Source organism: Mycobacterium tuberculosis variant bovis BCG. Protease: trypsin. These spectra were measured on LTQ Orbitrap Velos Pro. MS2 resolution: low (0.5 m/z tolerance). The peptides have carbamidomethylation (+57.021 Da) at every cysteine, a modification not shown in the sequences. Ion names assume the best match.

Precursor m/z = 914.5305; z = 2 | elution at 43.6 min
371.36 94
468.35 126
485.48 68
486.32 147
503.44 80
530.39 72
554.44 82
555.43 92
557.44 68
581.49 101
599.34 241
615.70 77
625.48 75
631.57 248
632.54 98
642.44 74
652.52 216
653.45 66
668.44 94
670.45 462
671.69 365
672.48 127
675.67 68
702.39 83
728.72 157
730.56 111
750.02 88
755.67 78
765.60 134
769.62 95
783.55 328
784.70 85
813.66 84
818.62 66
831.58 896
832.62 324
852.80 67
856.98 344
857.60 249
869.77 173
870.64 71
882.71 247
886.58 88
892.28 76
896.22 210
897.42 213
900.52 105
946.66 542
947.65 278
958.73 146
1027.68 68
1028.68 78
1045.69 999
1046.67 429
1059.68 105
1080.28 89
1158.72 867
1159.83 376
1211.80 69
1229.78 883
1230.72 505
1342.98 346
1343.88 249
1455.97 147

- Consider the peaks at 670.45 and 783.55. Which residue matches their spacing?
  The residue matching the gap of 113.10 is leucine or isoleucine (L/I), residue mass 113.08.

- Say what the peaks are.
  530.39,y4
631.57,y5
730.56,y6
831.58,y7
946.66,y8
1045.69,y9
1158.72,y10
1229.78,y11
615.70,y11++
1342.98,y12
1455.97,y13
728.72,y13++
856.98,y16++
486.32,b5
599.34,b6
670.45,b7
783.55,b8
882.71,b9
1027.68,y9-H2O
1028.68,y9-NH3
1211.80,y11-H2O
468.35,b5-H2O
581.49,b6-H2O
652.52,b7-H2O
765.60,b8-H2O
642.44,a7
755.67,a8
813.66,y15++ or y7-H2O
632.54,y5 isotope
784.70,b8 isotope
832.62,y7 isotope
947.65,y8 isotope
1046.67,y9 isotope
1159.83,y10 isotope
1230.72,y11 isotope
1343.88,y12 isotope

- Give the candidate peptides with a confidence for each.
  * DSGLLLAIVDTVTLNRK: very strong, 99%

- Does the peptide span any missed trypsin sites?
  Yes, 1: after R16.